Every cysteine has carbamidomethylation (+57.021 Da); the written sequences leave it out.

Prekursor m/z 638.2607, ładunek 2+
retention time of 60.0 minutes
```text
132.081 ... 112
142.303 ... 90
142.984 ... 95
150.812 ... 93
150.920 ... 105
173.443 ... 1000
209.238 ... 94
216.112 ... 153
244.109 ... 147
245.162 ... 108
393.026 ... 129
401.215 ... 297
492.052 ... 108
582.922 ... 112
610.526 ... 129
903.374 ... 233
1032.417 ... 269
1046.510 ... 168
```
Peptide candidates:
1. GWEEEEDPER | fairly high, 90%
Modifications: none | Chemical formula: C53H74N14O23 | Mass error: +1.3 ppm | Explained intensity: 32% | Bonds covered: 3 of 9 | Source protein: U4/U6.U5 tri-snRNP-associated protein 1 (Sart1, Q9Z315)
Assignments: 401.215 y3+; 903.374 y7+; 1032.417 y8+; 244.109 b2+; 216.112 a2+

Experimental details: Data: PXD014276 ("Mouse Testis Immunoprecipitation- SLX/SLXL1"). Sample: Mus musculus. The sample: material: testis lysate; treatment: SLX/SLXL1 antibody immunoprecipitation. Proteins were proteolysed with trypsin. Ions fragmented via HCD.